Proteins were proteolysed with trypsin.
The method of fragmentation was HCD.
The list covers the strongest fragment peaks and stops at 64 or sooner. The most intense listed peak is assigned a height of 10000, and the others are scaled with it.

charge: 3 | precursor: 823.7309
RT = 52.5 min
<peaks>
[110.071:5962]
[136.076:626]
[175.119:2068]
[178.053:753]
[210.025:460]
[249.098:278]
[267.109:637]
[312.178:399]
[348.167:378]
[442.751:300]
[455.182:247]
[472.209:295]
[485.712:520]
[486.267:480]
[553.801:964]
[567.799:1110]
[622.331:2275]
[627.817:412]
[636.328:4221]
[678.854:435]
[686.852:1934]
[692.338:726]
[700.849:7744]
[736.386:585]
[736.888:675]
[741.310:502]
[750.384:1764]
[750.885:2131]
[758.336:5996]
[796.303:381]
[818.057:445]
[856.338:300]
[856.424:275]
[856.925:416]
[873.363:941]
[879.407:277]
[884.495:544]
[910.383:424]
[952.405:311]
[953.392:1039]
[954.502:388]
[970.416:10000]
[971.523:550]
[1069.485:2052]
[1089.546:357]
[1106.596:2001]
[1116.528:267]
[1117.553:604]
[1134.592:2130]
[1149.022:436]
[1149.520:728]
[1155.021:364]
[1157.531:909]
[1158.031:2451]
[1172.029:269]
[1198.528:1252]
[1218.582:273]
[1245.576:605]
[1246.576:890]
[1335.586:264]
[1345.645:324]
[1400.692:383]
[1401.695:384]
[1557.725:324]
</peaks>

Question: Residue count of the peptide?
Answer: The peptide has 17 residues.

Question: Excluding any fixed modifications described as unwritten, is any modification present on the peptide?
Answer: Yes. Modification list: a TMTpro tag on the N-terminus and carbamidomethylation on C15.

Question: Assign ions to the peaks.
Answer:
| m/z | ion |
|---|---|
| 175.119 | y1 +R |
| 312.178 | y2 +H |
| 472.209 | y3 +C(cam) |
| 758.336 | y6 +GTQ |
| 873.363 | y7 +D |
| 970.416 | y8 +P |
| 485.712 | y8²⁺ |
| 1069.485 | y9 +V |
| 1198.528 | y10 +E |
| 1335.586 | y11 +H |
| 884.495 | b4 |
| 442.751 | b4²⁺ |
| 971.523 | b5 +S |
| 486.267 | b5²⁺ |
| 1134.592 | b6 +Y |
| 567.799 | b6²⁺ |
| 636.328 | b7²⁺ +H |
| 1400.692 | b8 +E |
| 700.849 | b8²⁺ |
| 750.384 | b9²⁺ +V |
| 856.424 | b11²⁺ +PD |
| 455.182 | y3-NH3 |
| 741.310 | y6-NH3 |
| 856.338 | y7-NH3 |
| 952.405 | y8-H2O |
| 953.392 | y8-NH3 |
| 954.502 | b5-NH3 |
| 627.817 | b7-NH3²⁺ |
| 692.338 | b8-NH3²⁺ |
| 1106.596 | a6 |
| 818.057 | precursor-NH3³⁺ |
| 249.098 | int. HE-H2O |
| 267.109 | int. HE |
| 110.071 | H immonium |
| 136.076 | Y immonium |
| 750.885 | b9²⁺ isotope |
| 856.925 | b11²⁺ isotope |
| 1401.695 | b8 isotope |

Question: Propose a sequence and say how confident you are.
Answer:
  (tmtpro)-RFFESYHEVPDGTQC(cam)HR, probability 0.99

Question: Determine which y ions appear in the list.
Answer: y1, y2, y3, y6, y7, y8, y9, y10 and y11.

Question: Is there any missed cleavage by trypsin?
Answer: Number missed: 1, directly after R1.

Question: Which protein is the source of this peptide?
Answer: NADH dehydrogenase [ubiquinone] 1 alpha subcomplex subunit 11 (Ndufa11, Q9D8B4, Mus musculus), residues 4 to 20.